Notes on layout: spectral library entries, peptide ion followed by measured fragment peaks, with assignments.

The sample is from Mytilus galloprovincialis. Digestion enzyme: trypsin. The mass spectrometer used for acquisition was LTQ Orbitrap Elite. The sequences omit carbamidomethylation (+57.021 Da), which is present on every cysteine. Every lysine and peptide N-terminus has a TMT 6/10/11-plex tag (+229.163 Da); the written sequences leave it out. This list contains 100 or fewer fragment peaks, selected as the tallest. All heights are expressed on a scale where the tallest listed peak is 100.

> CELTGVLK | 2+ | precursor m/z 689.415
mz=110.071 int=3
mz=116.071 int=2
mz=120.081 int=1
mz=136.076 int=1
mz=167.093 int=6
mz=169.133 int=1
mz=173.149 int=2
mz=176.160 int=2
mz=186.153 int=1
mz=188.160 int=3
mz=230.170 int=31 "intact tag"
mz=251.247 int=44
mz=253.255 int=33
mz=255.249 int=13
mz=255.261 int=100
mz=257.267 int=13
mz=259.262 int=10
mz=349.304 int=3
mz=362.207 int=6 "a1"
mz=376.276 int=10 "y1"
mz=377.240 int=3
mz=390.201 int=9 "b1"
mz=476.307 int=6
mz=489.359 int=8 "y2"
mz=491.248 int=9 "a2"
mz=519.243 int=15 "b2"
mz=537.421 int=1
mz=588.428 int=3 "y3"
mz=604.331 int=5 "a3"
mz=611.143 int=1
mz=632.328 int=11 "b3"
mz=645.449 int=5 "y4"
mz=647.330 int=1
mz=650.127 int=1
mz=665.274 int=1
mz=715.361 int=2 "b4-H2O"
mz=733.373 int=4 "b4"
mz=746.501 int=5 "y5"
mz=750.458 int=1
mz=773.391 int=2
mz=790.396 int=15 "b5"
mz=794.021 int=1
mz=859.582 int=2 "y6"
mz=861.469 int=6 "a6"
mz=882.398 int=1
mz=889.464 int=9 "b6"
mz=898.658 int=1
mz=933.382 int=1
mz=1002.544 int=3 "b7"
mz=1046.082 int=1
mz=1124.296 int=2
mz=1138.697 int=1
mz=1148.658 int=2
mz=1191.452 int=1
mz=1219.692 int=2
mz=1220.693 int=8
mz=1221.692 int=18
mz=1223.702 int=5
mz=1323.782 int=1
mz=1346.156 int=1
mz=1351.055 int=2
mz=1381.613 int=2
mz=1387.845 int=2
Match probability: 99%

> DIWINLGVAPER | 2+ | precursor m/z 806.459
mz=112.589 int=5
mz=115.004 int=5
mz=115.343 int=7
mz=117.262 int=6
mz=117.382 int=5
mz=120.080 int=12
mz=123.506 int=5
mz=131.938 int=6
mz=132.653 int=7
mz=136.583 int=5
mz=141.102 int=11
mz=141.333 int=6
mz=144.311 int=5
mz=144.401 int=6
mz=157.759 int=6
mz=159.092 int=24 "imm. W"
mz=169.097 int=8
mz=174.674 int=6
mz=175.119 int=41 "y1"
mz=182.268 int=8
mz=183.113 int=8
mz=189.473 int=6
mz=196.178 int=7
mz=199.108 int=11
mz=200.139 int=7
mz=201.123 int=7
mz=219.148 int=6
mz=227.103 int=17
mz=228.134 int=21 "int(GVA)"
mz=230.170 int=39 "intact tag"
mz=244.128 int=8
mz=245.791 int=6
mz=251.247 int=80
mz=253.255 int=60
mz=255.261 int=100
mz=257.255 int=46
mz=259.262 int=26
mz=259.275 int=98
mz=270.431 int=8
mz=273.212 int=19
mz=285.156 int=11 "int(NLG)"
mz=299.909 int=6
mz=300.171 int=12
mz=304.163 int=7 "y2"
mz=306.115 int=6
mz=319.778 int=10
mz=323.102 int=7
mz=335.961 int=6
mz=345.197 int=82 "b1"
mz=346.974 int=6
mz=376.274 int=7
mz=378.164 int=7
mz=384.188 int=27 "y3-NH3"
mz=393.300 int=6
mz=401.215 int=20 "y3"
mz=414.211 int=10 "int(WIN)"
mz=430.286 int=29 "a2"
mz=455.226 int=17 "y4-NH3"
mz=458.282 int=40 "b2"
mz=471.765 int=7
mz=472.250 int=19 "y4"
mz=485.568 int=7
mz=616.365 int=14 "a3"
mz=628.342 int=23 "y6"
mz=644.362 int=62 "b3"
mz=650.349 int=8
mz=653.602 int=8
mz=704.039 int=11
mz=709.676 int=9
mz=757.443 int=17 "b4"
mz=769.377 int=9
mz=855.468 int=18 "y8"
mz=871.487 int=30 "b5"
mz=920.448 int=9
mz=964.420 int=10
mz=968.555 int=12 "y9"
mz=980.638 int=10
mz=1041.589 int=27 "b7"
mz=1135.615 int=10
mz=1154.627 int=28 "y10"
mz=1208.972 int=10
mz=1252.292 int=12
mz=1267.708 int=33 "y11"
mz=1271.191 int=11
mz=1376.672 int=11
mz=1383.728 int=16
mz=1441.897 int=15
mz=1454.778 int=69
mz=1457.787 int=34
mz=1523.277 int=13
mz=1542.899 int=14
mz=1622.427 int=14
mz=1623.986 int=13
Match probability: 99%

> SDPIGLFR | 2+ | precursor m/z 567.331
mz=110.071 int=1
mz=112.087 int=2 "imm. R-NH3"
mz=115.087 int=2
mz=116.071 int=3
mz=120.081 int=21 "imm. F"
mz=143.118 int=2
mz=158.092 int=7 "y1-NH3"
mz=173.149 int=2
mz=175.119 int=30 "y1"
mz=183.149 int=12 "int(PI-CO)"
mz=185.093 int=1
mz=186.153 int=3
mz=188.160 int=2
mz=190.098 int=8
mz=211.144 int=5 "int(PI)"
mz=230.170 int=20 "intact tag"
mz=233.165 int=2 "int(LF-CO)"
mz=253.255 int=65
mz=255.249 int=16
mz=255.261 int=27
mz=257.268 int=6
mz=259.262 int=3
mz=259.274 int=30
mz=260.100 int=1
mz=261.160 int=2 "int(LF)"
mz=268.166 int=16 "int(PIG)"
mz=278.111 int=2
mz=280.166 int=1
mz=284.197 int=1 "int(IGL)"
mz=289.208 int=4 "a1"
mz=305.161 int=14 "y2-NH3"
mz=317.202 int=7 "b1"
mz=322.188 int=3 "y2"
mz=326.172 int=1 "int(DPI)"
mz=334.229 int=1
mz=349.306 int=1
mz=353.254 int=5
mz=360.245 int=8
mz=375.164 int=2
mz=381.250 int=6 "int(PIGL)"
mz=383.192 int=3 "int(DPIG)"
mz=414.219 int=2 "b2-H2O"
mz=416.234 int=1
mz=418.247 int=2 "y3-NH3"
mz=431.227 int=1
mz=432.229 int=49 "b2"
mz=435.272 int=2 "y3"
mz=475.266 int=4 "y4-NH3"
mz=492.294 int=7 "y4"
mz=500.324 int=2
mz=523.303 int=2
mz=528.318 int=1 "int(PIGLF)"
mz=529.282 int=12 "b3"
mz=605.378 int=4 "y5"
mz=612.356 int=1
mz=614.372 int=7 "a4"
mz=642.365 int=7 "b4"
mz=671.393 int=2 "a5"
mz=684.420 int=3
mz=685.405 int=8 "y6-NH3"
mz=690.936 int=1
mz=699.388 int=30 "b5"
mz=702.430 int=100 "y6"
mz=784.475 int=9 "a6"
mz=800.432 int=2 "y7-NH3"
mz=812.473 int=6 "b6"
mz=817.458 int=1 "y7"
mz=904.486 int=3
mz=975.528 int=3
mz=976.528 int=14
mz=979.534 int=14
mz=995.629 int=1
mz=1080.332 int=1
mz=1131.139 int=1
Match probability: 99%

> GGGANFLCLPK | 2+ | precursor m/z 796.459
mz=106.122 int=4
mz=107.449 int=4
mz=107.452 int=3
mz=108.271 int=3
mz=109.004 int=3
mz=110.071 int=6
mz=112.371 int=4
mz=113.413 int=4
mz=115.112 int=3
mz=120.081 int=11 "imm. F"
mz=131.579 int=3
mz=136.076 int=10
mz=136.611 int=4
mz=168.334 int=4
mz=175.120 int=4
mz=188.160 int=3
mz=189.838 int=5
mz=230.170 int=29 "intact tag"
mz=232.116 int=4
mz=251.247 int=69
mz=253.254 int=60
mz=255.248 int=31
mz=255.261 int=81
mz=259.262 int=27
mz=259.275 int=100
mz=298.081 int=6
mz=301.960 int=4
mz=304.444 int=4
mz=307.735 int=4
mz=314.864 int=4
mz=316.582 int=4
mz=319.988 int=4
mz=327.673 int=4
mz=330.205 int=4
mz=376.276 int=7 "y1"
mz=388.854 int=6
mz=400.601 int=5
mz=401.234 int=5 "b3"
mz=405.309 int=4
mz=429.593 int=5
mz=444.276 int=5 "a4"
mz=459.652 int=5
mz=472.224 int=7
mz=472.270 int=5 "b4"
mz=473.329 int=34 "y2"
mz=490.932 int=5
mz=497.741 int=5
mz=507.622 int=5
mz=527.321 int=5
mz=531.545 int=6
mz=550.697 int=7
mz=551.311 int=5
mz=586.316 int=35 "b5"
mz=602.163 int=6
mz=614.251 int=5
mz=625.031 int=5
mz=661.617 int=8
mz=702.134 int=7
mz=704.041 int=5
mz=705.390 int=17 "a6"
mz=733.382 int=24 "b6"
mz=736.298 int=6
mz=809.779 int=6
mz=846.470 int=20 "b7"
mz=928.291 int=10
mz=978.507 int=32 "a8"
mz=1002.653 int=6
mz=1006.493 int=35 "b8"
mz=1052.280 int=8
mz=1117.733 int=8
mz=1152.486 int=8
mz=1183.242 int=9
mz=1190.266 int=8
mz=1210.789 int=7
mz=1242.361 int=9
mz=1283.116 int=7
mz=1406.452 int=9
mz=1448.062 int=8
mz=1455.617 int=9
Match probability: 99%

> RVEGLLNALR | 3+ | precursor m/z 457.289
mz=101.529 int=9
mz=102.054 int=14 "imm. E"
mz=104.841 int=13
mz=110.070 int=25
mz=110.945 int=9
mz=117.270 int=10
mz=118.067 int=14
mz=120.080 int=25
mz=134.531 int=11
mz=143.016 int=11
mz=143.118 int=19
mz=152.342 int=10
mz=156.149 int=10
mz=158.092 int=13 "y1-NH3"
mz=159.541 int=13
mz=172.905 int=10
mz=175.119 int=84 "y1"
mz=186.087 int=12
mz=191.112 int=11
mz=191.626 int=13
mz=191.633 int=11
mz=208.635 int=10
mz=210.710 int=20
mz=211.144 int=10
mz=215.704 int=10
mz=226.706 int=10
mz=228.134 int=15
mz=228.327 int=12
mz=230.170 int=22 "intact tag"
mz=237.149 int=11 "y4^2"
mz=248.180 int=33
mz=251.943 int=11
mz=253.254 int=53
mz=255.248 int=30
mz=255.260 int=59
mz=259.261 int=39
mz=259.274 int=67
mz=259.749 int=11
mz=264.214 int=16
mz=271.175 int=28 "y2-NH3"
mz=274.805 int=17
mz=277.266 int=12
mz=282.447 int=15
mz=285.135 int=12
mz=287.595 int=11
mz=292.224 int=12
mz=313.516 int=16
mz=319.532 int=16
mz=327.035 int=15
mz=337.499 int=14
mz=347.196 int=16
mz=369.243 int=16
mz=394.272 int=13
mz=420.846 int=16
mz=422.888 int=15
mz=469.645 int=14
mz=469.675 int=13
mz=473.284 int=61 "y4"
mz=490.706 int=17
mz=506.307 int=13 "b7^2"
mz=519.289 int=13
mz=574.225 int=14
mz=586.364 int=19 "y5"
mz=597.351 int=19 "b3-NH3"
mz=624.345 int=15
mz=636.997 int=22
mz=644.946 int=14
mz=654.375 int=100 "b4-NH3"
mz=692.693 int=17
mz=692.880 int=17
mz=756.482 int=57 "y7"
mz=760.281 int=15
mz=767.460 int=32 "b5-NH3"
mz=784.484 int=33 "b5"
mz=785.985 int=16
mz=874.952 int=18
mz=876.573 int=19
mz=934.466 int=18
mz=986.241 int=20
mz=1157.441 int=22
Match probability: 95%

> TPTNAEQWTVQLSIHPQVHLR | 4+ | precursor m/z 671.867
mz=101.071 int=16 "imm. Q"
mz=102.055 int=16 "imm. E"
mz=110.071 int=58 "imm. H"
mz=120.081 int=14
mz=133.043 int=16
mz=136.076 int=96
mz=141.102 int=8
mz=154.900 int=4
mz=155.691 int=5
mz=158.309 int=6
mz=159.092 int=100 "imm. W"
mz=163.876 int=5
mz=168.566 int=6
mz=173.129 int=13
mz=175.119 int=15 "y1"
mz=177.964 int=5
mz=185.714 int=5
mz=187.108 int=5
mz=199.181 int=6
mz=201.124 int=7
mz=218.129 int=6
mz=219.369 int=4
mz=220.075 int=5
mz=223.156 int=8
mz=226.266 int=5
mz=228.134 int=8
mz=230.170 int=46 "intact tag"
mz=232.112 int=5
mz=248.181 int=5
mz=253.254 int=55
mz=253.472 int=7
mz=255.261 int=47
mz=257.256 int=34
mz=259.123 int=52
mz=259.262 int=22
mz=259.274 int=65
mz=267.590 int=7
mz=267.962 int=5
mz=288.135 int=9
mz=292.387 int=5
mz=303.225 int=11 "a1"
mz=327.055 int=6
mz=329.183 int=11 "int(TVQ)"
mz=331.218 int=26 "b1"
mz=343.548 int=5
mz=349.611 int=5
mz=367.965 int=6
mz=376.276 int=18
mz=387.462 int=6
mz=420.063 int=6
mz=480.873 int=7
mz=499.804 int=10
mz=501.955 int=6
mz=511.308 int=7 "b3-H2O"
mz=529.318 int=9 "b3"
mz=566.916 int=7
mz=612.028 int=6
mz=643.359 int=41 "b4"
mz=654.067 int=7
mz=686.409 int=13 "a5"
mz=714.401 int=13 "b5"
mz=732.423 int=6 "y6-NH3"
mz=749.442 int=79 "y6"
mz=815.448 int=12 "a6"
mz=843.443 int=20 "b6"
mz=886.503 int=28 "y7"
mz=937.263 int=9
mz=956.559 int=8
mz=971.509 int=12 "b7"
mz=984.626 int=11
mz=1033.600 int=9
mz=1062.196 int=9
mz=1070.176 int=9
mz=1086.619 int=41 "y9"
mz=1090.619 int=30
mz=1119.033 int=8
mz=1161.689 int=13
mz=1189.684 int=16
mz=1199.700 int=20 "y10"
mz=1326.139 int=10
mz=1373.402 int=9
mz=1420.191 int=10
mz=1477.511 int=9
mz=1510.800 int=10
mz=1537.885 int=10
mz=1577.411 int=13
mz=1671.959 int=11
Match probability: 99%